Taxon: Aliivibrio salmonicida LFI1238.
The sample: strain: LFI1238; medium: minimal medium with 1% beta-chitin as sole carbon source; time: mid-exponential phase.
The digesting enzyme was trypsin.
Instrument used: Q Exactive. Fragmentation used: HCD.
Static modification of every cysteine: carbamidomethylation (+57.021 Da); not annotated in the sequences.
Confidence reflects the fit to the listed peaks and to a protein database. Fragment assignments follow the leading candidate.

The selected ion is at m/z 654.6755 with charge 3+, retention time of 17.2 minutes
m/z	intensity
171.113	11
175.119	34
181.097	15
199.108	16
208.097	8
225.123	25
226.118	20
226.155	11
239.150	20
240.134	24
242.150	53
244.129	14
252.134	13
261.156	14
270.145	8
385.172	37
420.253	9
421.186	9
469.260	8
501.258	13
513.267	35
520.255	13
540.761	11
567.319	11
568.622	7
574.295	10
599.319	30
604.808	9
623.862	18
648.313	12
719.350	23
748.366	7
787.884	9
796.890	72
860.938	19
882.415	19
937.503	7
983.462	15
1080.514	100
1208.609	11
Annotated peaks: y1+ +R 175.12; y3+ +MD 421.19; y4+ +V 520.26; y5+ +Q 648.31; y6+ +A 719.35; y7+ +Y 882.42; y8+ +T 983.46; y9+ +P 1080.51; y9++ 540.76; y10+ +K 1208.61; y10++ 604.81; y13++ +TAD 748.37; y14++ +P 796.89; y15++ +K 860.94; y15+++ 574.30; b2+ +LQ 242.15; y14-H2O++ 787.88; b2-NH3+ 225.12; int PT-CO 171.11; int PT-H2O 181.10; int PT 199.11; int KP 226.16; int DK 244.13; int PTA-H2O 252.13; int PTA 270.15; int PTAD 385.17; int PTADK 513.27
Interpretation: LQKPTADKPTYAQVMDR (very strong, 99%)
PTMs: none
Elemental formula: C85H140N24O27S
Monoisotopic mass: 1961.0040 Da
Precursor mass error: +0.3 ppm
Bonds covered: 12 of 16
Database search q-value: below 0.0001
Protein match: Periplasmic chaperone PpiD (VSAL_I0823, B6EHK8)
Residues: 545-561
Precursor neutral mass: 1961.005 Da
Order taken from the database: L1-Q2, T5-D7, M15-D16